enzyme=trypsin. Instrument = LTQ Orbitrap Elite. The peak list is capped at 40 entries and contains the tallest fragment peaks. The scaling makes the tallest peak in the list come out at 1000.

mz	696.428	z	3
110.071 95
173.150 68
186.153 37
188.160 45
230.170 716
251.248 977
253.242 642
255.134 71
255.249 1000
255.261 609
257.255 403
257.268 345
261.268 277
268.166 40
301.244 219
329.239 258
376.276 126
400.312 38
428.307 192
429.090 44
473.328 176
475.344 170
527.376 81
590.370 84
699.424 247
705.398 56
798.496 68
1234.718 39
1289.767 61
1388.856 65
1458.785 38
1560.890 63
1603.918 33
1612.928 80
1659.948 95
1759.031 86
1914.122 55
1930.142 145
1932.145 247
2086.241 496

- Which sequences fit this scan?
  [+229.1629]-VVVGDVLNK[+229.1629]DDVK[+229.1629] (0.99)

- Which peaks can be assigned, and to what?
  tag ion 230.170 | a1 301.244 | b1 329.239 | y1 376.276 | a2 400.312 | b2 428.307 | y2 475.344 | b3 527.376 | y3 590.370 | b5 699.424 | y4 705.398 | b6 798.496 | y8 1388.856 | y10 1560.890 | b11 1612.928 | y12 1759.031

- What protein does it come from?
  Biliverdin reductase B (A0A3Q2E5V0), residues 51 to 63.

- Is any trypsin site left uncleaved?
  Yes; the enzyme missed 1, after K9.

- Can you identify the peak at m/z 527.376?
  For m/z 527.376, the assignment is b3: the first 3 residues (VVV), charge 1+.